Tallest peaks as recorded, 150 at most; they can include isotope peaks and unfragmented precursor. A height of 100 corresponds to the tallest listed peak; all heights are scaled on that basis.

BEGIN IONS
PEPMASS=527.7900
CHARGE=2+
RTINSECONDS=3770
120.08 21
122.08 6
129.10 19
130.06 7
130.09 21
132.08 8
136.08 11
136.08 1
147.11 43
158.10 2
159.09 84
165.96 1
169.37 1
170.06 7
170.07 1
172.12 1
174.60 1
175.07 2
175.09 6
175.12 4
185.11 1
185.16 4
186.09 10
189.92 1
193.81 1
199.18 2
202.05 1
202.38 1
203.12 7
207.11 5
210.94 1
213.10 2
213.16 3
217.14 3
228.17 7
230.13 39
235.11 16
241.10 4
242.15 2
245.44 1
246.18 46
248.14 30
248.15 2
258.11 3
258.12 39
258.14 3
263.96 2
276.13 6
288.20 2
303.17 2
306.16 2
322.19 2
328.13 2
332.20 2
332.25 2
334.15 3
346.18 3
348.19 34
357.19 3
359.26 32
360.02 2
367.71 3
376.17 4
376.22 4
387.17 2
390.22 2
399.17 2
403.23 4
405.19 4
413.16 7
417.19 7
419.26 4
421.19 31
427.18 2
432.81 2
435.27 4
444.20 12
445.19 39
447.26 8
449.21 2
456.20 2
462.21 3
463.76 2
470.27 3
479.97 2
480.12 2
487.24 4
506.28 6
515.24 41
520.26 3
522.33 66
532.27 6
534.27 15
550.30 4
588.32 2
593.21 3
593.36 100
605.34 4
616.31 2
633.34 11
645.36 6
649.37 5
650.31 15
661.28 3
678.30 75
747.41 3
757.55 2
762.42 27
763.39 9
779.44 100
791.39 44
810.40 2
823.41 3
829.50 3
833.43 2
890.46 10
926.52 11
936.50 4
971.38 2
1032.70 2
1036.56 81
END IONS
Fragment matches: 120.08 imm F | 129.10 y1-H2O | 130.09 y1-NH3 | 136.08 imm Y | 147.11 y1 | 159.09 imm W | 185.16 LV-CO internal | 207.11 AY-CO internal | 213.16 LV internal | 228.17 y2-H2O | 235.11 AY internal | 246.18 y2 | 248.14 a2 | 258.12 b2-H2O | 276.13 b2 | 306.16 FW-CO internal | 334.15 FW internal | 348.19 AYL internal | 359.26 y3 | 376.22 YLV internal | 390.22 y6^2+ | 405.19 FWA internal | 421.19 WAY internal | 444.20 b3-H2O | 445.19 b3-NH3 | 447.26 AYLV internal | 462.21 b3 | 463.76 y7^2+ | 515.24 b4-H2O | 522.33 y4 | 534.27 WAYL internal | 593.36 y5 | 678.30 b5-H2O | 762.42 y6-NH3 | 779.44 y6 | 791.39 b6-H2O | 890.46 b7-H2O | 926.52 y7
Likeliest peptide: QFWAYLVK, near certain, 99%
Precursor mass error: +0.7 ppm
Share of listed intensity explained: 72%
Bond coverage: 7 of 7
Protein's organism: Staphylococcus aureus
Measured neutral mass: 1053.565 Da

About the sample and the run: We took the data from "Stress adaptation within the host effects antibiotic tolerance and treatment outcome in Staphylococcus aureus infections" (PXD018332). The sample under study is from Staphylococcus aureus. Digestion protease: trypsin. The experiment used Q Exactive as its mass spectrometer.